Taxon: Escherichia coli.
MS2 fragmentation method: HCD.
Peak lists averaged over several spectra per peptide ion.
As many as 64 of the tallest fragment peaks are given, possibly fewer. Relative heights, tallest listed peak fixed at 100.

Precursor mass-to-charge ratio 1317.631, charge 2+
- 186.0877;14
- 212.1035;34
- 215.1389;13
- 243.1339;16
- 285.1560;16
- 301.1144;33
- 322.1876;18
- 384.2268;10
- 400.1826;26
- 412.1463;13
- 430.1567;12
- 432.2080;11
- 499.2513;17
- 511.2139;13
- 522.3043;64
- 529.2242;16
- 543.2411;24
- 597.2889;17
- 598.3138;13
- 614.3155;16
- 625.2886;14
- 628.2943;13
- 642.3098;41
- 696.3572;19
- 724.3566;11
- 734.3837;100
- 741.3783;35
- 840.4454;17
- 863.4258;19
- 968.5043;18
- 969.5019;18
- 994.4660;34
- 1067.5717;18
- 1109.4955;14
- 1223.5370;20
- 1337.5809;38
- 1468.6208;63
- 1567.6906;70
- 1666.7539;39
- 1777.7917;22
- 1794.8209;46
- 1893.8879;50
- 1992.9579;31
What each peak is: 186.09: internal GQ; 215.14: a2; 243.13: b2; 285.16: internal GQV; 301.11: internal DGQ; 322.19: y2; 384.23: internal GQVV; 400.18: internal DGQV; 430.16: internal EDGQ; 522.30: y4; 543.24: b5; 614.32: a6; 625.29: b6-NH3; 642.31: b6; 724.36: b7-NH3; 734.38: y6; 741.38: b7; 840.45: b8; 863.43: y7; 968.50: b9; 969.50: b9+i; 994.47: y8; 1067.57: b10; 1109.50: y9; 1223.54: y10; 1337.58: y11; 1468.62: y12; 1567.69: y13; 1666.75: y14; 1777.79: y15-NH3; 1794.82: y15; 1893.89: y16; 1992.96: y17
Candidate sequences:
1) LEDGQVVVQVVMNNDMEPDSIFR | 99%
Modifications: none; Bonds covered: 16 of 22; From protein: tRNA-modifying protein YgfZ (ygfZ, P0ADE8); Position in protein: 285-307; Residues the ladder does not order: L1-E2, D3-Q5, P18-D19, S20-I21, F22-R23